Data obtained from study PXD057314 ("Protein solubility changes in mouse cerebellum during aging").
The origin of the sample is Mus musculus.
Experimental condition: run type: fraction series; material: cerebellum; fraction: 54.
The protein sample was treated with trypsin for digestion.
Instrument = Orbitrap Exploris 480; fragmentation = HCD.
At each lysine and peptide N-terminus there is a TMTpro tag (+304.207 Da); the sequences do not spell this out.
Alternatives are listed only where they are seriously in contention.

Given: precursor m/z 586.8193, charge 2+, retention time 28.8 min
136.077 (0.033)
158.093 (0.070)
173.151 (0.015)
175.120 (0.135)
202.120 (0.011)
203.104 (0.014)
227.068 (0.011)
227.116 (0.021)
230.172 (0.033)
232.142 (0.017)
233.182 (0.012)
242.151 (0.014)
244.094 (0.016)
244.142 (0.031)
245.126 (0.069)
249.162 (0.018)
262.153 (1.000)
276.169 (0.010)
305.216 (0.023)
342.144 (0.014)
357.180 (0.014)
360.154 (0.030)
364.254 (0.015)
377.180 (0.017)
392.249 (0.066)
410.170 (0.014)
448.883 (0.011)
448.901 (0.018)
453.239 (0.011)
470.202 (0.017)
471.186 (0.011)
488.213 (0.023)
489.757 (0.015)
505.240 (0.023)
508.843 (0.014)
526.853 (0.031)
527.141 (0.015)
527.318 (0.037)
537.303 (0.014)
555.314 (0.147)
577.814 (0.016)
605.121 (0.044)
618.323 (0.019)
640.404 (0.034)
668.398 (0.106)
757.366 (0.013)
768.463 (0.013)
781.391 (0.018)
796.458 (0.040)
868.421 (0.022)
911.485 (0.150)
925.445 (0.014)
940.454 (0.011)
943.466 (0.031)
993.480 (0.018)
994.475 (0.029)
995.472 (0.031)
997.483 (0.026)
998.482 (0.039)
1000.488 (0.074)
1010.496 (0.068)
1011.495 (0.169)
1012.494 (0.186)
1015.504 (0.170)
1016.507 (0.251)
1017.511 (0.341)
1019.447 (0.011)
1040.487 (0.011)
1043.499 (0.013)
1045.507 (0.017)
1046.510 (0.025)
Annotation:
175.120 → y1 +R
262.153 → y2 +S
377.180 → y3 +D
505.240 → y4 +Q
618.323 → y5 +I
781.391 → y6 +Y
392.249 → b1 +S
555.314 → b2 +Y
668.398 → b3 +I
796.458 → b4 +Q
911.485 → b5 +D
158.093 → y1-NH3
244.142 → y2-H2O
245.126 → y2-NH3
360.154 → y3-NH3
488.213 → y4-NH3
537.303 → b2-H2O
364.254 → a1
527.318 → a2
640.404 → a3
768.463 → a4
577.814 → prec-H2O^2
242.151 → int IQ
244.094 → int QD
357.180 → int IQD
136.077 → imm. Y
305.216 → tag ion
Match: SYIQDSR (prob. 0.50); or SYLQDSR (prob. 0.50)
Measured neutral mass: 1171.624 Da